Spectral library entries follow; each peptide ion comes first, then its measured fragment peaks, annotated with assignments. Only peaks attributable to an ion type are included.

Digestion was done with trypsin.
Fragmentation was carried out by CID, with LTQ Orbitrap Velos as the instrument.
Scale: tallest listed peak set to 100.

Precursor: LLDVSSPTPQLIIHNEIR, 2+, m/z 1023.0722
[
342.201 (int. 6) b3
531.288 (int. 20) y4
597.325 (int. 7) b6-H2O
615.335 (int. 7) b6
616.858 (int. 16) y10++
668.345 (int. 71) y5
706.902 (int. 6) y12-H2O++
715.909 (int. 30) y12++
759.424 (int. 31) y13++
781.430 (int. 78) y6
795.423 (int. 7) b8-H2O
802.941 (int. 23) y14++
813.433 (int. 7) b8
843.471 (int. 7) y15-H2O++
843.966 (int. 10) y15-NH3++
852.474 (int. 78) y15++
894.515 (int. 27) y7
909.988 (int. 21) y16++
1007.601 (int. 14) y8
1151.633 (int. 6) b11
1232.709 (int. 71) y10
1246.699 (int. 6) b12-H2O
1264.716 (int. 11) b12
1333.750 (int. 8) y11
1359.793 (int. 5) b13-H2O
1377.800 (int. 11) b13
1413.789 (int. 6) y12-NH3
1430.809 (int. 100) y12
1514.853 (int. 17) b14
1517.844 (int. 24) y13
1604.871 (int. 19) y14
1757.939 (int. 9) b16
1871.034 (int. 7) b17
]
Match confidence: very strong, 99%

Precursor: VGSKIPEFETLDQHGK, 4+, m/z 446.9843
[
187.144 (int. 11) internal TL-CO
215.139 (int. 7) internal TL
226.615 (int. 2) y4-NH3++
235.129 (int. 4) y4++
347.200 (int. 5) b7-H2O++
356.205 (int. 5) b7++
358.845 (int. 9) y9+++
399.708 (int. 8) y7++
434.209 (int. 17) y11+++
455.225 (int. 4) y8-H2O++
464.230 (int. 5) y8++
485.305 (int. 4) b5
537.764 (int. 16) y9++
543.614 (int. 32) y14+++
562.621 (int. 100) y15+++
584.277 (int. 4) y5
602.284 (int. 2) y10++
650.811 (int. 6) y11++
658.839 (int. 3) b12++
707.353 (int. 3) y12++
]
Match confidence: very strong, 99%

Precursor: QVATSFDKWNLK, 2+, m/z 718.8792
[
260.196 (int. 8) y2
374.240 (int. 16) y3
383.192 (int. 21) b4-NH3
451.184 (int. 8) internal TSFD
519.274 (int. 13) y8++
560.318 (int. 38) y4
569.797 (int. 25) y9++
605.316 (int. 49) y10++
636.817 (int. 11) b11-H2O++
637.321 (int. 13) b11-H2O++ isotope
645.827 (int. 23) b11++
688.416 (int. 100) y5
709.874 (int. 23) p-H2O++
710.367 (int. 12) p-NH3++
731.334 (int. 31) b7-H2O
749.345 (int. 13) b7
803.439 (int. 28) y6
950.509 (int. 29) y7
1037.541 (int. 34) y8
1046.492 (int. 10) b9-NH3
1138.591 (int. 17) y9
1160.533 (int. 15) b10-NH3
1209.628 (int. 31) y10
1273.625 (int. 13) b11-NH3
1290.646 (int. 9) b11
1291.646 (int. 10) b11 isotope
]
Match confidence: very strong, 99%